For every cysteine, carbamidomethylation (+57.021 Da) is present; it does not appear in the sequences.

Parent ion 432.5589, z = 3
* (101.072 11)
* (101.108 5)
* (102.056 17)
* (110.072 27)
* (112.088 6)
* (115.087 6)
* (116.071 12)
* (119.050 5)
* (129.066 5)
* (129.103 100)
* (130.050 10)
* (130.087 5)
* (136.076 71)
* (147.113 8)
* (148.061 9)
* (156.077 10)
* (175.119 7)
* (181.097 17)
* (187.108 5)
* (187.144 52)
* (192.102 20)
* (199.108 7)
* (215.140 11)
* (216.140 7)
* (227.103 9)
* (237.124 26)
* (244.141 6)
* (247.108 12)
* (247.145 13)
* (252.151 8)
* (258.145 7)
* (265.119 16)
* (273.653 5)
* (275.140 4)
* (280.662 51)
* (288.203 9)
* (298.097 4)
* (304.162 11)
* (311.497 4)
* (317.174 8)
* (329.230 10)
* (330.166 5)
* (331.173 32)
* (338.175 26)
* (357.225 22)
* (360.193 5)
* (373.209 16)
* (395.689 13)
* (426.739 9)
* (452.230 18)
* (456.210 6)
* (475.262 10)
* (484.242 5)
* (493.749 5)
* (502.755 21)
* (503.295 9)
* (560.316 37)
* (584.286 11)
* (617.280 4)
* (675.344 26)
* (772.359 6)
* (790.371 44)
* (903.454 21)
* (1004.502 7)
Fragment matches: y1 (148.061), y2 (304.162), y4 (503.295), y4++ (252.151), y5 (560.316), y5++ (280.662), y6 (675.344), y6++ (338.175), y7 (790.371), y7++ (395.689), y8 (903.454), y8++ (452.230), y9 (1004.502), y9++ (502.755), y10++ (584.286), y1-H2O (130.050), y7-H2O (772.359), y9-H2O++ (493.749), b2-NH3 (275.140), a1 (101.108), internal-GA-CO (101.072), internal-GA (129.066), internal-TL-CO (187.144), internal-TL (215.140), internal-YT-CO (237.124), internal-YT-H2O (247.108), internal-YT (265.119), internal-TLD (330.166), E immonium (102.056), R-NH3 immonium (112.088), Y immonium (136.076)
Best candidate: KYTLDDGAKRE
Confidence: 99%
Molecular formula: C55H90N16O20
Theoretical neutral mass: 1294.6517 Da
Intensity explained: 58%
Bond coverage: 9 of 10
Precursor neutral mass: 1294.655 Da

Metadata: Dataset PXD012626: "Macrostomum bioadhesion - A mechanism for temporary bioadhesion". In terms of species, the sample is from Macrostomum lignano. The sample: strain: DV1; material: tail tissue; extract: deglycosylated. Digestion was done with Lys-N. The fragmentation method was HCD, and the measurements were made on Q Exactive.